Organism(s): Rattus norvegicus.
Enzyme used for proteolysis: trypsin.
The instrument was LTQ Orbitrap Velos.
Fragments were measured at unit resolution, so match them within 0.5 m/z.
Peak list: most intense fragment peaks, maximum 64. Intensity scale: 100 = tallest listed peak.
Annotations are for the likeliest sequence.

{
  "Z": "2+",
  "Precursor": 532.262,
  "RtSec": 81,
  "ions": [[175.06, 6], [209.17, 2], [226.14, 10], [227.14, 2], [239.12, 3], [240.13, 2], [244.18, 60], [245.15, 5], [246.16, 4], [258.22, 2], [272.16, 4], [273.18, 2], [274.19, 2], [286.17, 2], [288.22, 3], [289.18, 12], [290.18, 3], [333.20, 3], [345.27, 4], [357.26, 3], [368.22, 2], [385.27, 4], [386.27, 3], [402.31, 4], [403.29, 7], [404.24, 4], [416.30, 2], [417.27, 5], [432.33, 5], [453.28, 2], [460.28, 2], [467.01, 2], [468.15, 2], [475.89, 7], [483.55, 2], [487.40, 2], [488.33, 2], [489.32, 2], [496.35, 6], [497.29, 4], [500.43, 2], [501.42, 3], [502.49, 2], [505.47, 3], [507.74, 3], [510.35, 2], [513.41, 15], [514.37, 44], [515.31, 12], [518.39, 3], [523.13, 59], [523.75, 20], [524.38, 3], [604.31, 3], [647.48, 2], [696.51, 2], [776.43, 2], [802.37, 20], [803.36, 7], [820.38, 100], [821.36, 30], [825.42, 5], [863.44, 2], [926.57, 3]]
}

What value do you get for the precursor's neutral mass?
(m/z − 1.00728) × 2 = 1062.509 Da.

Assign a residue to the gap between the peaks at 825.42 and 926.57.
The distance between the peaks is 101.15, which fits the residue mass of threonine (T), 101.05.

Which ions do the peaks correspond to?
820.38: b7, 244.18: y2, 523.13: parent-H2O^2+, 821.36: b7 13C, 802.37: b7-H2O, 226.14: y2-H2O, 803.36: b7-H2O 13C, 825.42: y7, 926.57: y8, 239.12: b2, 604.31: b5

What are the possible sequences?
#1 HTEHVTDPK: 0.99

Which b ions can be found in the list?
b2, b5 and b7.

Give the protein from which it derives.
Mitochondria-localized glutamic acid-rich protein (Mgarp, D4A4W7), residues 87 to 95 (other genes whose proteins hold it: 1).